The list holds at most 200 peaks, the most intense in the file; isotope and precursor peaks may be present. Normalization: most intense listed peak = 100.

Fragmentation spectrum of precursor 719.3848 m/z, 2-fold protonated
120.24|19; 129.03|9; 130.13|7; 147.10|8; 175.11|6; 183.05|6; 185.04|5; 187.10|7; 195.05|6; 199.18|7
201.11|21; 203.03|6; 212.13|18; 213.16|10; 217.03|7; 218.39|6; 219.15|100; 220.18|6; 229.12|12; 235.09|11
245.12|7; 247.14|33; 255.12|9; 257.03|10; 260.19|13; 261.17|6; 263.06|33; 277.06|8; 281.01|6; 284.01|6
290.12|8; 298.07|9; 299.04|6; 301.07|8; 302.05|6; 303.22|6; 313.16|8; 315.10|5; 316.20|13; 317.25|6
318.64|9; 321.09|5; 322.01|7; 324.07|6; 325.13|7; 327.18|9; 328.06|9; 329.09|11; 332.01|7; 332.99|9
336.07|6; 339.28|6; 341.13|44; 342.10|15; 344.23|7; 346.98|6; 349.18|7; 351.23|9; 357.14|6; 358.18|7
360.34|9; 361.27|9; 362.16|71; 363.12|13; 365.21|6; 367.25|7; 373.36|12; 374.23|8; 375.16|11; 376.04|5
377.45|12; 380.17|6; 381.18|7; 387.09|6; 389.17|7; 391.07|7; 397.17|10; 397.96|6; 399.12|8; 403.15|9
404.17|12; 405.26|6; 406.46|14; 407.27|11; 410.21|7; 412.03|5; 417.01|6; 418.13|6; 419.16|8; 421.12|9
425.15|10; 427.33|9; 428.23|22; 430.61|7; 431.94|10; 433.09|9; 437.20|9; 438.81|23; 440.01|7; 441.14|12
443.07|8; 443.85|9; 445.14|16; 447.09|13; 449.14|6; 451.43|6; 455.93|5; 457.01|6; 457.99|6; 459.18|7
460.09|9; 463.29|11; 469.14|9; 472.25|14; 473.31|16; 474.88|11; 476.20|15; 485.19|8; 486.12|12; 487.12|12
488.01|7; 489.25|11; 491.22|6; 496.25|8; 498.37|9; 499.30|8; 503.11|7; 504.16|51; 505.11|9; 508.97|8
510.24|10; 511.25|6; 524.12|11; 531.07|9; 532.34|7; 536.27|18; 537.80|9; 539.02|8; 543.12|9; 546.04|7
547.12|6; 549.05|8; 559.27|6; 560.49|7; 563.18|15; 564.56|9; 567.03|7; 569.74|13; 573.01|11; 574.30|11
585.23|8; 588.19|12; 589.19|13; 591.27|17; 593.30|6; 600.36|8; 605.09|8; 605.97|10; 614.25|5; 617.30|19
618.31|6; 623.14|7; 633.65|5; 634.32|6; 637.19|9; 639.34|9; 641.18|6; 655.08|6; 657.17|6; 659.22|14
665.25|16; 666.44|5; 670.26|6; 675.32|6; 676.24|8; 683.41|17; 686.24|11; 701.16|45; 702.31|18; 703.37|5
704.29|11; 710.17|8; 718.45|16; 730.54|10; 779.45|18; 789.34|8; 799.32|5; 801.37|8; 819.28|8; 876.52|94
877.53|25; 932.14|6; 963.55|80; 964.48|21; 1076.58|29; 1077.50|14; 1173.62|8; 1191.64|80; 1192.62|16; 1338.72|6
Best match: VFDLSPNEYILK (secure, 99%)
Modifications: none
Molecular formula: C68H104N14O20
Precursor error: -0.1 ppm
Share of listed intensity explained: 30%
Bonds covered: 11 of 11
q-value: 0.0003
Interpreted peaks: 219.15 (a2+); 876.52 (y7+); 963.55 (y8+); 1191.64 (y10+); 362.16 (b3+); 247.14 (b2+); 1076.58 (y9+); 877.53 (y7+ 13C); 438.81 (y7++); 964.48 (y8+ 13C); 536.27 (y4+); 779.45 (y6+); 1192.62 (y10+ 13C); 665.25 (y5+); 1077.50 (y9+ 13C); 260.19 (y2+); 363.12 (b3+ 13C); 229.12 (b2-H2O+); 373.36 (y3+); 1173.62 (y10-H2O+); 147.10 (y1+); 344.23 (b3-H2O+); 1338.72 (y11+); 666.44 (y5+ 13C)

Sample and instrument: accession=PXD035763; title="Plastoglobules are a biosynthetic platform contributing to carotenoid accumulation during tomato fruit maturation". Derived from Solanum lycopersicum. Conditions of this sample: strain: Micro-Tom; material: fruit plastoglobules. Digestion: trypsin. Acquisition was done on Orbitrap Exploris 480. The fragment scans are low resolution (about ±0.5 m/z).